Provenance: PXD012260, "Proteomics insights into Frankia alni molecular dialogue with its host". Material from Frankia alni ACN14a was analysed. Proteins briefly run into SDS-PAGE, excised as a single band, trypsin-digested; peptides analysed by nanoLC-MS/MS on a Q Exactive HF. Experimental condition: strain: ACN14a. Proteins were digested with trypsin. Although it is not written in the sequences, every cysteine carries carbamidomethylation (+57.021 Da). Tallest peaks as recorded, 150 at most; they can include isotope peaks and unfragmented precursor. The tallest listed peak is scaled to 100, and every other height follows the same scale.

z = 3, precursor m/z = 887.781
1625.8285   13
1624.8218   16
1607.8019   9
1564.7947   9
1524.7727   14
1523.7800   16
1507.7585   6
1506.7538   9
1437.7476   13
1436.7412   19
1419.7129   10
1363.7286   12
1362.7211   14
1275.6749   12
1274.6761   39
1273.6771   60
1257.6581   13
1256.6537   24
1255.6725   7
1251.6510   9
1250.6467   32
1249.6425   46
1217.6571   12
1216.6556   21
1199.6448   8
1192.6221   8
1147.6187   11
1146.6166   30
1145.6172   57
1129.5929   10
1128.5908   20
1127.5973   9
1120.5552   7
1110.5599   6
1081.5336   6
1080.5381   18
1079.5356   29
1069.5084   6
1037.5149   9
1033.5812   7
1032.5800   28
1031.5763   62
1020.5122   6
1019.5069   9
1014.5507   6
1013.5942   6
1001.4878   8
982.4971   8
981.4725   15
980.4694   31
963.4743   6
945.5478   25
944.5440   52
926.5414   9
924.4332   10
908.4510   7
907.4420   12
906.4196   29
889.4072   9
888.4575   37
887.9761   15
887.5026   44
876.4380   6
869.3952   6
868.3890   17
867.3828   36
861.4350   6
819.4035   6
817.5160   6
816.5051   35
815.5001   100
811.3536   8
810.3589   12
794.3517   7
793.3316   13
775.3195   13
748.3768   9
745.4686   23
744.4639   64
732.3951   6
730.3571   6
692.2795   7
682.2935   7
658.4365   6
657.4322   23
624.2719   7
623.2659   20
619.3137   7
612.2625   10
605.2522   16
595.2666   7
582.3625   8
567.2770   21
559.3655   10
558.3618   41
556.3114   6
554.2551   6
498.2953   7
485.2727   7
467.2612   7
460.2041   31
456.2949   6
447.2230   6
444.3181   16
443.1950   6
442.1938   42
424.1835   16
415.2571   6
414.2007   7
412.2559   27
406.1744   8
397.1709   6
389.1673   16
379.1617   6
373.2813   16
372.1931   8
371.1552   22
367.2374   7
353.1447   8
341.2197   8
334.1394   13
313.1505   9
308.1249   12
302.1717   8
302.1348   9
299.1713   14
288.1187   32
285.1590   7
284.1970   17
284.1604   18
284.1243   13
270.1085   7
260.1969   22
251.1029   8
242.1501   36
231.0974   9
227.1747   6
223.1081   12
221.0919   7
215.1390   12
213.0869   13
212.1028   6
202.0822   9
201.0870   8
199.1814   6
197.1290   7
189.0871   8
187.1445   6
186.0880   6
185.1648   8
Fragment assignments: y2 +IK (260.1969); y3 +L (373.2813); y3++ (187.1445); y4 +A (444.3181); y5 +N (558.3618); y6 +V (657.4322); y7 +S (744.4639); y8 +A (815.5001); y9 +E (944.5440); y10 +S (1031.5763); y11 +N (1145.6172); y12 +A (1216.6556); y13 +G (1273.6771); y14 +Y (1436.7412); y15 +S (1523.7800); y16 +T (1624.8218); b3 +SAE (288.1187); b4 +T (389.1673); b5 +A (460.2041); b6 +Y (623.2659); b9 +STL (924.4332); b10 +L (1037.5149); y10-NH3 (1014.5507); y11-H2O (1127.5973); y11-NH3 (1128.5908); y13-H2O (1255.6725); y13-NH3 (1256.6537); y14-NH3 (1419.7129); y15-NH3 (1506.7538); y16-NH3 (1607.8019); b3-H2O (270.1085); b4-H2O (371.1552); b5-H2O (442.1938); b6-H2O (605.2522); b8-H2O (793.3316); b9-H2O (906.4196); b10-H2O (1019.5069); b11-H2O (1120.5552); int AN (186.0880); int ST (189.0871); int TL-H2O (197.1290); int LL-CO (199.1814); int AE (201.0870); int NS (202.0822); int ET-H2O (213.0869); int TL (215.1390); int YG (221.0919); int YS-CO (223.1081); int LL (227.1747); int ET (231.0974); int YS (251.1029); int AET-H2O (284.1243); int STL-H2O (284.1604); int VNA (285.1590); int NAL (299.1713); int AET (302.1348); int STL (302.1717); int SYG (308.1249); int SYGA (379.1617); int YGAN (406.1744); int NALI (412.2559); int STLL (415.2571); b5-H2O iso1 (443.1950); y5 iso1 (559.3655); b6 iso1 (624.2719); y6 iso1 (658.4365); y7 iso1 (745.4686); y8 iso1 (816.5051); y8 iso2 (817.5160); y9 iso1 (945.5478); b10-H2O iso1 (1020.5122); y10 iso1 (1032.5800); y10 iso2 (1033.5812); y11-NH3 iso1 (1129.5929); y11 iso1 (1146.6166); y11 iso2 (1147.6187); y12 iso1 (1217.6571); y13-NH3 iso1 (1257.6581); y13 iso1 (1274.6761); y13 iso2 (1275.6749); y14 iso1 (1437.7476); y15-NH3 iso1 (1507.7585); y15 iso1 (1524.7727); y16 iso1 (1625.8285)
Best candidate: SAETAYSTLLTSYGANSEASVNALIK 99%
Matched intensity: 65%
Backbone bonds with an ion: 20 of 25
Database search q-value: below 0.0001
Taxon: Frankia alni